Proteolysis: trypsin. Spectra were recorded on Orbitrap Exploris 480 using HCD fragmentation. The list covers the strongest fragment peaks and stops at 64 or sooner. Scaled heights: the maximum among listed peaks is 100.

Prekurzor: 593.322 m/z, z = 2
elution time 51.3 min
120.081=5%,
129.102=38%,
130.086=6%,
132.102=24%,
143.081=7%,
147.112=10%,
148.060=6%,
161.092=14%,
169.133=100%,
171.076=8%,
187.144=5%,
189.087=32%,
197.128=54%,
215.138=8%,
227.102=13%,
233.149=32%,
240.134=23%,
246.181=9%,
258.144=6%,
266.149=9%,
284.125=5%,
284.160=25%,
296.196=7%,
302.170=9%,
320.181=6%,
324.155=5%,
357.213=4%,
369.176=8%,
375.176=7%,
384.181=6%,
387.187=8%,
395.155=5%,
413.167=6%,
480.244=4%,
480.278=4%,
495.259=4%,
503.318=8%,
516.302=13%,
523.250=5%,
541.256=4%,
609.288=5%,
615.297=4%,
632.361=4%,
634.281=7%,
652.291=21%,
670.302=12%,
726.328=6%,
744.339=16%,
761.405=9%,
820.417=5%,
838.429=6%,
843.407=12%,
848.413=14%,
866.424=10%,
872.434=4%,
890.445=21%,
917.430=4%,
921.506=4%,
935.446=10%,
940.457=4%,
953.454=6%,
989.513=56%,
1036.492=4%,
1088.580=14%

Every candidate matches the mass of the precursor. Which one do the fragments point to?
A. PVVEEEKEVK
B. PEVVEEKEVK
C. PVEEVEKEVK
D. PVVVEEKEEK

Candidate A: PVVEEEKEVK. How many b and y ions does each candidate match? 12 for A, 9 for B, 9 for C and 7 for D.

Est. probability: 0.99
Fragment annotation:
129.102  y1-H2O+
130.086  y1-NH3+
147.112  y1+
169.133  a2+
197.128  b2+
246.181  y2+
296.196  b3+
357.213  y3-H2O+
369.176  internal-EEK-H2O
387.187  internal-EEK
495.259  y8++
503.318  y4+
632.361  y5+
761.405  y6+
872.434  y7-H2O+
890.445  y7+
940.457  b8+
989.513  y8+
1088.580  y9+